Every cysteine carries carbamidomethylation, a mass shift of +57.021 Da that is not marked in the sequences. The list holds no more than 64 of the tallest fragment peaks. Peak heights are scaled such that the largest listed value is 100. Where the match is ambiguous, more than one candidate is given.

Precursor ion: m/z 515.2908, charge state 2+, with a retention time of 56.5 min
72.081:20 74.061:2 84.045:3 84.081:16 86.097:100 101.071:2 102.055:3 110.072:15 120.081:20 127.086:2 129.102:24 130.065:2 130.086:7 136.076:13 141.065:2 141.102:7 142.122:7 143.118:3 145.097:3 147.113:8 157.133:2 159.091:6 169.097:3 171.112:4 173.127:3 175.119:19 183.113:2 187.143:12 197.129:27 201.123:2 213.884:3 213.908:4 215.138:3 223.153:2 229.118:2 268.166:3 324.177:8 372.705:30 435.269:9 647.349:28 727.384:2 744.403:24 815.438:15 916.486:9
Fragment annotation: 86.097 L/I immonium | 372.705 y6++ | 647.349 y5 | 197.129 b2-H2O | 744.403 y6 | 120.081 F immonium | 175.119 y1 | 815.438 y7 | 187.143 a2 | 435.269 y3 | 916.486 y8 | 324.177 y5++ | 141.102 int. AP-CO | 215.138 b2 | 268.166 b3-H2O | 169.097 int. AP | 74.061 T immonium
Leading candidate: ITAPPDFIR, 0.99
Chemical formula: C48H76N12O13; Theoretical neutral mass: 1028.5655 Da; Precursor mass error: +1.5 ppm; Matched intensity: 66%; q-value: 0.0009; Order taken from the database: P5-D6, F7-I8

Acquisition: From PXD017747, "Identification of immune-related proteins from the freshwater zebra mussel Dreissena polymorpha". organism=Dreissena polymorpha. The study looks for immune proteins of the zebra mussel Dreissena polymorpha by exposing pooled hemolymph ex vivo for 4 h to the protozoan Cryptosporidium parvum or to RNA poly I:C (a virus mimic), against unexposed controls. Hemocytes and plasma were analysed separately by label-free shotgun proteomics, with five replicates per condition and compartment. Digestion protease: trypsin. Measurements were performed with Q Exactive HF as the instrument.